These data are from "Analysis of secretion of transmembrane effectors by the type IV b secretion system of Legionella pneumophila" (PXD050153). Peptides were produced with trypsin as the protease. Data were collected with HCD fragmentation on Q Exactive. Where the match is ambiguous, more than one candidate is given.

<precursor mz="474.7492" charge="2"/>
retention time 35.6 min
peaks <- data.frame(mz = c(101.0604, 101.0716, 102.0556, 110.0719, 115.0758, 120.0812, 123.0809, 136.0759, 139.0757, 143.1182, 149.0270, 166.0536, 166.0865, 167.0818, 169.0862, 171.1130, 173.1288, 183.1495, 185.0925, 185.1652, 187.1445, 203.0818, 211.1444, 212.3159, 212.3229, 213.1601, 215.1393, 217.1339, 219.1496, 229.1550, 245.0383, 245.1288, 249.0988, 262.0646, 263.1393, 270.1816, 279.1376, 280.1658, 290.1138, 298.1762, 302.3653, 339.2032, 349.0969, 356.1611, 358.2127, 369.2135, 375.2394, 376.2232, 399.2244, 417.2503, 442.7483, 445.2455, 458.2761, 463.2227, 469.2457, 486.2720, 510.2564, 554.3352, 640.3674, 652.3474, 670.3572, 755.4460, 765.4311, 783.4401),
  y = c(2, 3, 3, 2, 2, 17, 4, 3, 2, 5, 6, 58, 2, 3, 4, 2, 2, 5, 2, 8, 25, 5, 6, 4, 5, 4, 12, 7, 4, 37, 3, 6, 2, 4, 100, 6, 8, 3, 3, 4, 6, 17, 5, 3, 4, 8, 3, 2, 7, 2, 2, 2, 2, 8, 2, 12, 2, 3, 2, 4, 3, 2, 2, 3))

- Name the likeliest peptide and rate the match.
  FPLQPSLM[+15.9949] [firm, 99%]

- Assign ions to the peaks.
  101.0716 -> imm. Q | 102.0556 -> y1-CH4SO | 120.0812 -> imm. F | 166.0536 -> y1 | 215.1393 -> y2-CH4SO | 217.1339 -> a2 | 245.1288 -> b2 | 279.1376 -> y2 | 280.1658 -> int(PSL-H2O) | 298.1762 -> int(PSL) | 339.2032 -> int(PLQ) | 358.2127 -> b3 | 399.2244 -> y4-CH4SO | 442.7483 -> parent-CH4SO²⁺ | 458.2761 -> a4 | 463.2227 -> y4 | 469.2457 -> b4-NH3 | 486.2720 -> b4 | 640.3674 -> y6-CH4SO | 652.3474 -> b6-H2O | 670.3572 -> b6 | 755.4460 -> a7 | 765.4311 -> b7-H2O | 783.4401 -> b7

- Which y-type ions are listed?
  y1, y2 and y4.

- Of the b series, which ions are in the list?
  b2, b3, b4, b6 and b7.

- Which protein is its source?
  Putative copper efflux ATPase (copA2, Q8RNQ3), residues 272 to 279 (not unique: other genes encoding it, 3).